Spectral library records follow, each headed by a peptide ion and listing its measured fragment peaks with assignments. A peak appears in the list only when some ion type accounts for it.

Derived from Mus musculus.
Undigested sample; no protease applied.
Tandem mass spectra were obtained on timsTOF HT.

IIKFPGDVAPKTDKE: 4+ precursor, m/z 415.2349
369.181 <164> <int PGDV>
389.256 <248> <int IKF>
391.182 <235> <y3>
473.278 <185> <int KTDK>
475.203 <185> <y4-17>
477.924 <164> <y13^3>
492.232 <550> <y4>
501.762 <227> <y9^2>
570.296 <172> <y11-17^2>
578.797 <999> <y11^2>
717.389 <201> <y6>
788.423 <642> <y7>
1002.509 <235> <y9>
ID confidence: 99%

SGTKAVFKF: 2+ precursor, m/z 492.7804
294.178 <222> <y2>
356.188 <245> <b4-18>
374.204 <222> <b4>
417.241 <160> <a5>
441.256 <154> <y3>
445.239 <369> <b5>
446.276 <184> <int KAVF>
449.261 <191> <y8^2>
483.771 <302> <precursor-18^2>
484.264 <315> <precursor-17^2>
526.297 <355> <b6-18>
544.308 <999> <b6>
673.358 <164> <b7-18>
691.375 <861> <b7>
739.453 <191> <y6>
ID confidence: 99%

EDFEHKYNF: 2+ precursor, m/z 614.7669
280.128 <123> <y2>
475.198 <179> <b7^2>
492.735 <102> <y7^2>
523.720 <285> <b8-17^2>
532.233 <165> <b8^2>
541.234 <276> <y8-18^2>
541.740 <298> <y8-17^2>
550.242 <353> <y8^2>
571.285 <244> <y4>
605.764 <999> <precursor-18^2>
658.240 <176> <b5>
708.338 <99> <y5>
768.330 <122> <b6-18>
786.341 <125> <b6>
837.391 <316> <y6>
931.392 <285> <b7-18>
984.448 <129> <y7>
ID confidence: 99%